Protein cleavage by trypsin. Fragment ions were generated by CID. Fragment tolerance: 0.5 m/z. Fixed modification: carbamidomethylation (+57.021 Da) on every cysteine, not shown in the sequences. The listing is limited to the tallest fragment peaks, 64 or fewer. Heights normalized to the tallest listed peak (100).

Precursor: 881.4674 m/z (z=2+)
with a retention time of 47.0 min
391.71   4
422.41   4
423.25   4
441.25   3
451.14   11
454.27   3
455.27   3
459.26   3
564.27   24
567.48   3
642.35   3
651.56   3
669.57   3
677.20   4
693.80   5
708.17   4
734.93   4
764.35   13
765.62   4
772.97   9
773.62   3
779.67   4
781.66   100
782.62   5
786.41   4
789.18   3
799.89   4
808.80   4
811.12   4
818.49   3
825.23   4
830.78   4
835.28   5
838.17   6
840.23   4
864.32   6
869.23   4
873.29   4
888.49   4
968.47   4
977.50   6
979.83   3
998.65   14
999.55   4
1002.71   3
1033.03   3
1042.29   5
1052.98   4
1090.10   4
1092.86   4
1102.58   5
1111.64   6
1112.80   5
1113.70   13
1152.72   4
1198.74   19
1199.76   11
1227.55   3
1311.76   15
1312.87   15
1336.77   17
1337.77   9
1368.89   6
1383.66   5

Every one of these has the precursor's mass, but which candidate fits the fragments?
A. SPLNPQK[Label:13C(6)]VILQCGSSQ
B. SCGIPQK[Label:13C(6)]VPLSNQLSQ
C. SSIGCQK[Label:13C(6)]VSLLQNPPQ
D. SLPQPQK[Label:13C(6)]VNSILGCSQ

Choice D (SLPQPQK[Label:13C(6)]VNSILGCSQ). Matched b and y fragment ions: 4 for A, 4 for B, 3 for C and 15 for D.

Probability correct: 0.99
What each peak is: 451.14 = y4; 564.27 = y5; 764.35 = y7; 781.66 = y14++; 977.50 = y9; 998.65 = b9; 999.55 = b9 iso1; 1111.64 = y10; 1112.80 = y10 iso1; 1198.74 = b11; 1199.76 = b11 iso1; 1311.76 = b12; 1312.87 = b12 iso1; 1336.77 = y12; 1337.77 = y12 iso1; 1368.89 = b13